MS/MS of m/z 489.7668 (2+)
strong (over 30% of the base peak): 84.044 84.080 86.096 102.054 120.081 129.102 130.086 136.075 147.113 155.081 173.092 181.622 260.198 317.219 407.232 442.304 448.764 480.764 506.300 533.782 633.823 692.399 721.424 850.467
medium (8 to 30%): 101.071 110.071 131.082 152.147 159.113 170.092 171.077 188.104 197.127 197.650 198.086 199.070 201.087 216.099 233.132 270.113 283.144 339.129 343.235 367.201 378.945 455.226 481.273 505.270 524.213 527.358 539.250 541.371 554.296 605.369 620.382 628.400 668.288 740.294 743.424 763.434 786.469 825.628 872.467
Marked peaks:
prec-18(2+)	480.764
imm. K-17	84.080
y1-18	129.102
y1	147.113
y4	506.300
y8	850.467
y6	692.399
y3	407.232
y2	260.198
imm. L/I	86.096
imm. Q-17	84.044
y1-17	130.086
y4-64	442.304
y6-64	628.400
b2-18	198.086
y3-64	343.235
y5	605.369
b6-18	554.296
y5-64	541.371
y7	763.434
a2	188.104
y8-64	786.469
a1	101.071
b2-17	199.070
b2	216.099
b5-18	455.226
Proposed sequence: QSASVVM(+15.99)IK
Confidence: very strong
Modifications: oxidation on M7 | Calculated mass: 977.5216 Da | Share of listed intensity explained: 51% | Backbone bonds with an ion: 8 of 8 | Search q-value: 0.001 | Order not fixed by the main ion series: none

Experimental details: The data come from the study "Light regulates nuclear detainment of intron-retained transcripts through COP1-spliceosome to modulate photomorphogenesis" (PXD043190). Sampled organism(s): Arabidopsis thaliana. Experimental condition: genotype: DCS2 overexpression (YFP tag); treatment: immunoprecipitation bait DCS2 (YFP tag). Proteolysis was carried out with trypsin. The measurements used Orbitrap Fusion as the mass spectrometer and HCD for fragmentation.